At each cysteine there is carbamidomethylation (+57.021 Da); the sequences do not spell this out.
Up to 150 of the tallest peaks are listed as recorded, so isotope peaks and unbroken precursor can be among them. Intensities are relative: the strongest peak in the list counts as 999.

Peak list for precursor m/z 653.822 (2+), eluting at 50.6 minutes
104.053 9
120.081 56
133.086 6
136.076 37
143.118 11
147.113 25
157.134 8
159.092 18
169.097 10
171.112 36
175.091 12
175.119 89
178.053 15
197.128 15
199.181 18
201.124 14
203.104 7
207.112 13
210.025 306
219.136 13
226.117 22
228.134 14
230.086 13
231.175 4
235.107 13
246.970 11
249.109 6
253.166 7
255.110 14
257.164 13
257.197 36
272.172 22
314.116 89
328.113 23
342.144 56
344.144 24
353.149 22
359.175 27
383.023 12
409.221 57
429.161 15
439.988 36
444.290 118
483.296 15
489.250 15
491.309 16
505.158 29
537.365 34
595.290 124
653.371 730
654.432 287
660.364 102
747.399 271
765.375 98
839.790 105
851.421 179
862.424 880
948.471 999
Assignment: NPFPFGQCLAR
Confidence: 85%
Elemental formula: C59H87N17O15S; Share of listed intensity explained: 27%; Cleavages seen: 3 of 10; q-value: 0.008; Species: Chlamydomonas reinhardtii; Neutral mass: 1305.629 Da
Assigned peaks:
- Imm-F, 120.081
- y1, 175.119
- b3-NH3, 342.144
- b3, 359.175
- internal-PFPF, 489.250
- y7, 851.421
- y8, 948.471

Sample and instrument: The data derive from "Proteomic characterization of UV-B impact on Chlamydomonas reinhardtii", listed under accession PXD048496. The biological material was derived from Chlamydomonas reinhardtii. The sample: material: cells, membrane-enriched pellet; treatment: control (UV-B blocked); time: 16 h; medium: High Salt Medium. Proteolytic enzyme: trypsin. Instrument of acquisition: Q Exactive HF.